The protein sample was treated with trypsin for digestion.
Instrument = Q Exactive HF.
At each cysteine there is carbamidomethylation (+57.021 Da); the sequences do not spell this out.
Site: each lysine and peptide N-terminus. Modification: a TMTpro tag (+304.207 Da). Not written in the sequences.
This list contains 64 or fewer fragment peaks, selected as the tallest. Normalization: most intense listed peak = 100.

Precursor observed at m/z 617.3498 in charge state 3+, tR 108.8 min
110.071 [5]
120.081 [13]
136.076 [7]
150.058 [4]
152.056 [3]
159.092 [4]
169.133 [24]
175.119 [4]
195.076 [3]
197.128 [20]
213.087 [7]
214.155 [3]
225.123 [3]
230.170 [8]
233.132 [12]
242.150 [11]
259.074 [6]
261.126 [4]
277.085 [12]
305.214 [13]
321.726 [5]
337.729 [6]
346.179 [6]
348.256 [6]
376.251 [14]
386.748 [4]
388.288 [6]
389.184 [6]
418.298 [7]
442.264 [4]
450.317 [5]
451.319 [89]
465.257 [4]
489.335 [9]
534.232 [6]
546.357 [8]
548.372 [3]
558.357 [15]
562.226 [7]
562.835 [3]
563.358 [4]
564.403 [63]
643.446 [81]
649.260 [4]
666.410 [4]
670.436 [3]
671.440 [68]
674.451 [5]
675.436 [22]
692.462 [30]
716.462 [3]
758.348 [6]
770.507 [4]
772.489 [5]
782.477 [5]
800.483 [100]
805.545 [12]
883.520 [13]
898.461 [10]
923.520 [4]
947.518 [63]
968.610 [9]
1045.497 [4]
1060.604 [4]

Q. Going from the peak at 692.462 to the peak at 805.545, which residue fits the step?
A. Gap 113.083: leucine or isoleucine (L/I), residue mass 113.084.

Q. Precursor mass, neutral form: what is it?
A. Computed: 1849.028 Da. Method: (m/z − 1.00728) × 3.

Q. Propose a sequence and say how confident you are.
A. {"ALS[Phospho]LEM[Oxidation]IQLK": "very strong"}

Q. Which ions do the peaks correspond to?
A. 214.155 int(IQ-CO) | 233.132 int(M[Oxidation]I-CO) | 242.150 int(IQ) | 259.074 int(EM[Oxidation]-H2O) | 261.126 int(M[Oxidation]I) | 277.085 int(EM[Oxidation]) | 305.214 whole tag | 348.256 a1 | 376.251 b1 | 389.184 int(M[Oxidation]IQ) | 451.319 y1 | 489.335 b2 | 558.357 b3-H3PO4 | 564.403 y2 | 671.440 b4-H3PO4 | 674.451 y3-H2O | 675.436 y3-NH3 | 692.462 y3 | 800.483 b5-H3PO4 | 805.545 y4 | 898.461 b5 | 947.518 b6-H3PO4 | 1045.497 b6 | 1060.604 b7-H3PO4

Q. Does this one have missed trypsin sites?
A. It has none.

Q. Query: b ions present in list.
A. b1, b2, b5 and b6.